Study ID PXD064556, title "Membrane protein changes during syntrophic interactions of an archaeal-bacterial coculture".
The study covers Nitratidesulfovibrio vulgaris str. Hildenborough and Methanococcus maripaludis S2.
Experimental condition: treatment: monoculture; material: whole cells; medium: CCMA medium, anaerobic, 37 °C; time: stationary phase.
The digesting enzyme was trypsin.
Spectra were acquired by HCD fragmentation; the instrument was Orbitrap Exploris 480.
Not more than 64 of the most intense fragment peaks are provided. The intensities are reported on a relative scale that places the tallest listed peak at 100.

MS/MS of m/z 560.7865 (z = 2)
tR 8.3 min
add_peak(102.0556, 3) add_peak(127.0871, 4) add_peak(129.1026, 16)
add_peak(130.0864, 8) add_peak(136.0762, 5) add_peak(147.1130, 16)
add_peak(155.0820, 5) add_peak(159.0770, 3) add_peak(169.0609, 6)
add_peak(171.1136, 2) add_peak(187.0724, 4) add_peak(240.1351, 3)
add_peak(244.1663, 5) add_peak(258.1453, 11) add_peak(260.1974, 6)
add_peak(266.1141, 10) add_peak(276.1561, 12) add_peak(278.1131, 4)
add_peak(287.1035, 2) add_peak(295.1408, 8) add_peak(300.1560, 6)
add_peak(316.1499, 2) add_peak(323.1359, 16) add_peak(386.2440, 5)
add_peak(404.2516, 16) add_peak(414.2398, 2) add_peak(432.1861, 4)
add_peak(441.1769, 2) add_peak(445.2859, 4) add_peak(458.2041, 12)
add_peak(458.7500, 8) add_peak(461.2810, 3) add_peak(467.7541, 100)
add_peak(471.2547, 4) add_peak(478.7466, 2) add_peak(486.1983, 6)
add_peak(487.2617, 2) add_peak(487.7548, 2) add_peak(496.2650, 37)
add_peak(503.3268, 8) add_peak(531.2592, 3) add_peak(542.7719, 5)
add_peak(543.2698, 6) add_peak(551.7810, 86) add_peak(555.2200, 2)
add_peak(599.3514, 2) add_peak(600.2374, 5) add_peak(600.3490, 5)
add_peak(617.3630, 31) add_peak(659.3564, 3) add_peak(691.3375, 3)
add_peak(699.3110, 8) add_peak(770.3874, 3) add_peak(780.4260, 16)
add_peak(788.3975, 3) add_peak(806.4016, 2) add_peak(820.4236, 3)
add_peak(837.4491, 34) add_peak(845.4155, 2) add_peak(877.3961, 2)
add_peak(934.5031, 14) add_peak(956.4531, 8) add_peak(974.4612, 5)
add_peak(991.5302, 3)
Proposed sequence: EGPGYNVKEK
Estimated confidence: 99%
PTMs: none
Molecular formula: C49H77N13O17
Monoisotopic mass: 1119.5560 Da
Error: +2.1 ppm
Matched intensity: 84%
Backbone bonds with an ion: 8 of 9
Observed mass: 1119.558 Da
Residues the ladder does not order: N6-V7
Matched peaks: 147.1130 is y(1) | 276.1561 is y(2) | 404.2516 is y(3) | 617.3630 is y(5) | 780.4260 is y(6) | 837.4491 is y(7) | 934.5031 is y(8) | 467.7541 is y(8)^2+ | 991.5302 is y(9) | 496.2650 is y(9)^2+ | 187.0724 is b(2) | 845.4155 is b(8) | 974.4612 is b(9) | 129.1026 is y(1)-H2O | 130.0864 is y(1)-NH3 | 258.1453 is y(2)-H2O | 386.2440 is y(3)-H2O | 599.3514 is y(5)-H2O | 820.4236 is y(7)-NH3 | 458.7500 is y(8)-H2O^2+ | 487.2617 is y(9)-H2O^2+ | 487.7548 is y(9)-NH3^2+ | 169.0609 is b(2)-H2O | 266.1141 is b(3)-H2O | 323.1359 is b(4)-H2O | 486.1983 is b(5)-H2O | 600.2374 is b(6)-H2O | 699.3110 is b(7)-H2O | 956.4531 is b(9)-H2O | 102.0556 is a(1) | 159.0770 is a(2) | 551.7810 is precursor-H2O^2+ | 127.0871 is internal-GP-CO | 155.0820 is internal-GP | 278.1131 is internal-YN | 432.1861 is internal-PGYN | 471.2547 is internal-NVKE | 531.2592 is internal-PGYNV | 659.3564 is internal-PGYNVK | 136.0762 is imm. Y